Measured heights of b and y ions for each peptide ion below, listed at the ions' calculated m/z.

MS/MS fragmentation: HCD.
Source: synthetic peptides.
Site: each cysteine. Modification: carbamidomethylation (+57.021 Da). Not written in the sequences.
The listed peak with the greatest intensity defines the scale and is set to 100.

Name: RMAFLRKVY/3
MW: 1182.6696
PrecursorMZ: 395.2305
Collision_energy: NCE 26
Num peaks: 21
182.081 60 y1
281.150 4 y2
288.149 2 b2
310.173 2 b5^2
339.719 1 y5^2
359.186 15 b3
388.223 13 b6^2
409.245 2 y3
413.253 1 y6^2
448.771 1 y7^2
452.271 92 b7^2
501.805 100 b8^2
506.254 14 b4
514.292 2 y8^2
565.346 6 y4
619.338 2 b5
678.430 5 y5
775.440 1 b6
825.498 2 y6
896.535 2 y7
1027.576 1 y8

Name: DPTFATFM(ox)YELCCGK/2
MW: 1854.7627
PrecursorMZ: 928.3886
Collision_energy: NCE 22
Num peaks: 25
147.113 5 y1
204.134 17 y2
213.087 5 b2
314.135 34 b3
364.165 40 y3
461.203 37 b4
524.196 55 y4
532.240 100 b5
633.288 63 b6
637.280 43 y5
766.322 25 y6
771.825 23 y12^2
780.356 21 b7
822.349 34 y13^2
870.875 26 y14^2
927.392 21 b8
929.386 69 y7
1076.421 59 y8
1219.498 21 b10
1223.489 71 y9
1324.537 96 y10
1332.582 21 b11
1395.574 73 y11
1492.612 8 b12
1542.643 17 y12

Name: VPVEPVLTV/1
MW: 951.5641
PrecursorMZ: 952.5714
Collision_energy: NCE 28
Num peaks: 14
197.128 29 b2
219.134 2 y2
296.197 9 b3
332.218 11 y3
425.239 58 b4
431.286 1 y4
522.292 36 b5
528.339 100 y5
621.361 52 b6
657.382 12 y6
734.445 44 b7
756.450 1 y7
835.492 14 b8
853.503 12 y8

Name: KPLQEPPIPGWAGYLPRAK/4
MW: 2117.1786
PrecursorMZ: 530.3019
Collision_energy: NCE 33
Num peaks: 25
147.113 9 y1
226.155 7 b2
236.156 4 y4^2
339.239 4 b3
347.200 31 b6^2
395.727 21 b7^2
405.893 21 y11^3
438.259 6 y8^2
467.298 6 b4
471.304 35 y4
508.289 5 y14^3
531.298 7 y9^2
559.809 10 y10^2
584.388 11 y5
596.340 36 b5
608.335 100 y11^2
664.877 2 y12^2
693.393 40 b6
747.451 10 y6
761.930 3 y14^2
804.473 38 y7
875.510 32 y8
903.530 18 b8
1061.589 6 y9
1118.611 12 y10

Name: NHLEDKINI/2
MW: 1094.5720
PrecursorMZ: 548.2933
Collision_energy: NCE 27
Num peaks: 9
132.102 45 y1
246.145 62 y2
252.109 100 b2
365.193 44 b3
482.746 42 b8^2
731.393 55 y6
737.358 30 b6
844.477 59 y7
850.442 35 b7

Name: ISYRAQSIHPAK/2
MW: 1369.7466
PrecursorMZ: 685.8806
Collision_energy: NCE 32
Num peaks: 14
147.113 21 y1
201.123 3 b2
218.150 14 y2
315.203 100 y3
452.262 6 y4
520.288 4 b4
528.783 29 b9^2
577.309 7 b10^2
585.823 2 y10^2
612.828 16 b11^2
719.383 3 b6
806.416 5 b7
919.500 28 b8
1056.558 83 b9